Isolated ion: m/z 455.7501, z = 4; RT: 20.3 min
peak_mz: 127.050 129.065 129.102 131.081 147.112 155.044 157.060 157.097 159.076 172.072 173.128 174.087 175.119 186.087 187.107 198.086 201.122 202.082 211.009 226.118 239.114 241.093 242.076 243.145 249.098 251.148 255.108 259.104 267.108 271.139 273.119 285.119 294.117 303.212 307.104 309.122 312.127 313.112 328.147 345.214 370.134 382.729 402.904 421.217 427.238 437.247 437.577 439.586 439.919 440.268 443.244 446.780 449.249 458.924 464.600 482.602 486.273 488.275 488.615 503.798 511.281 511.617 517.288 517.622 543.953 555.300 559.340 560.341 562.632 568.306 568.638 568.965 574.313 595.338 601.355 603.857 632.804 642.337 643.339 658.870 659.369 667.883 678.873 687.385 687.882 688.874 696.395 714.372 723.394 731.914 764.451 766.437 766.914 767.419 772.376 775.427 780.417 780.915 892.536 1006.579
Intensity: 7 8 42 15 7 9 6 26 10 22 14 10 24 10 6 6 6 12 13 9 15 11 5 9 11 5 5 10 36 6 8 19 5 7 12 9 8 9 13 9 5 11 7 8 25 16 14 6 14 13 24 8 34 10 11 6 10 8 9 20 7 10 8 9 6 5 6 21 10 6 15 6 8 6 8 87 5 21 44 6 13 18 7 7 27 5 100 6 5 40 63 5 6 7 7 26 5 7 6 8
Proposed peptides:
* VGNSAGQSLNKPNIHKR - highly likely
Modified residues: none
Calculated monoisotopic mass: 1818.9813 Da
Backbone bonds with an ion: 14 of 16
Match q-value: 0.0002
Taxon: Homo sapiens
Fragment matches: 696.395: y(12)++, 603.857: y(10)++, 764.451: y(6), 129.102: a(2), 731.914: y(13)++, 687.882: y(12)-NH3++, 157.097: b(2), 775.427: y(14)++, 175.119: y(1), 172.072: internal GN, 560.341: y(9)++, 503.798: y(8)++, 667.883: y(11)++, 131.081: internal SA-CO, 173.128: internal SL-CO, 440.268: y(3), 659.369: y(11)-NH3++, 202.082: internal NS, 464.600: y(12)+++, 241.093: internal GNS-H2O, 382.729: y(6)++, 259.104: internal GNS, 159.076: internal SA, 186.087: internal GQ, 174.087: internal NS-CO, 243.145: a(3), 517.622: y(14)+++ 13C, 446.780: y(7)++, 574.313: y(16)+++, 273.119: internal NSA, 129.065: internal AG, 517.288: y(14)+++, 488.275: y(13)+++, 1006.579: y(8), 303.212: y(2), 402.904: y(10)+++, 687.385: y(12)-H2O++, 767.419: y(14)-NH3++ 13C, 892.536: y(7), 271.139: b(3), 595.338: y(10)-NH3++, 201.122: internal SL, 658.870: y(11)-H2O++, 766.914: y(14)-NH3++, 723.394: y(13)-NH3++, 766.437: y(14)-H2O++, 251.148: internal IH, 255.108: internal NSA-H2O, 555.300: y(15)+++

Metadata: Sample from Homo sapiens. Recorded for this sample: strain: HEK293T; material: cells; genotype: FLAG-KAP1 overexpression. The digest was prepared with trypsin. Data were collected with HCD fragmentation on Q Exactive.